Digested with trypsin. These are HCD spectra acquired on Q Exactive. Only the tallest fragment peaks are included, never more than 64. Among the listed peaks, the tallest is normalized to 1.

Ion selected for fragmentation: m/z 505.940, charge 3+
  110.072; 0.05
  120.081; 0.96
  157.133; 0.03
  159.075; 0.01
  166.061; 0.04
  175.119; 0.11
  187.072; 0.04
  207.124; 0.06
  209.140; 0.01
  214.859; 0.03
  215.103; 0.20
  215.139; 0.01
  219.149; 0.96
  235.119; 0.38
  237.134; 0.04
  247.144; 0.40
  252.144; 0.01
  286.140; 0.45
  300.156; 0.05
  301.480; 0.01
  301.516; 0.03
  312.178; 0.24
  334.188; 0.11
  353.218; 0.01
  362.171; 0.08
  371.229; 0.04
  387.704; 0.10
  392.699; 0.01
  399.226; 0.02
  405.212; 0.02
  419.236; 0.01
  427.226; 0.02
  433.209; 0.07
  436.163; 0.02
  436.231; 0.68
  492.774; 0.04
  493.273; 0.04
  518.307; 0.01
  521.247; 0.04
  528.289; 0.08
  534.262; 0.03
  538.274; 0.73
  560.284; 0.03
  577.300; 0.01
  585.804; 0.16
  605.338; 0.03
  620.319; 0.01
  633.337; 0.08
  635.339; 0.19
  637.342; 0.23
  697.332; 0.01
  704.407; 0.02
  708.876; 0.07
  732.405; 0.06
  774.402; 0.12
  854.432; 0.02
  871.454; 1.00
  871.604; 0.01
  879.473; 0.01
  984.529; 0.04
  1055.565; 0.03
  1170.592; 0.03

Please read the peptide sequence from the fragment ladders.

Precursor (3+) at m/z 505.940: neutral mass 1514.798 Da.

Beginning at water plus a proton (19.018), read the y ions from the C-terminus:
y1 175.119: +156.101 = R
y2 312.178: +137.059 = H
y4 538.274: +226.096 = a gap (could be E + P, in either order)
y5 637.342: +99.068 = V
y6 774.402: +137.060 = H
y7 871.454: +97.052 = P
y8 984.529: +113.075 = L/I
y9 1055.565: +71.036 = A
y10 1170.592: +115.027 = D
Whole peptide (MH+) minus the last y ion: 345.21 = residues not identified by this step

b ions, from the N-terminus, starting at a proton (1.007):
b2 247.144: +246.137 = a gap (could be F + V, in either order)
b ion 879.473: +632.329 = residues not identified by this step

b 247.144 plus y 1170.592 differs from the neutral mass plus two protons by 99.08 = V

Combined: [246.137]VDALPHV[226.096]HR. These steps give only the mass of each gap. L = Leu or Ile.

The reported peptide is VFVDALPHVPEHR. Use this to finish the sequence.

246.137 Da is VF, whose residues add up to 246.137.
226.096 Da is PE, whose residues add up to 226.095.
Calculated mass 1514.799 Da; observed 1514.798 Da.

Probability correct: 99%
Labelled peaks:
y1: 175.119
y2: 312.178
y4: 538.274
y5: 637.342
y6: 774.402
y6++: 387.704
y7: 871.454
y7++: 436.231
y8: 984.529
y8++: 492.774
y9: 1055.565
y9++: 528.289
y10: 1170.592
y10++: 585.804
y11++: 635.339
y12++: 708.876
b2: 247.144
b8: 879.473
y4-NH3: 521.247
y5-NH3: 620.319
y7-NH3: 854.432
y7-H2O++: 427.226
a2: 219.149
internal DA-CO: 159.075
internal DA: 187.072
internal PH-CO: 207.124
internal HV-CO: 209.140
internal VD: 215.103
internal PH: 235.119
internal HV: 237.134
internal VDA: 286.140
internal DAL: 300.156
internal PHV: 334.188
internal FVD: 362.171
internal VDAL: 399.226
internal FVDA: 433.209
internal PHVPE: 560.284
Imm-H: 110.072
Imm-F: 120.081
y8++ M+1: 493.273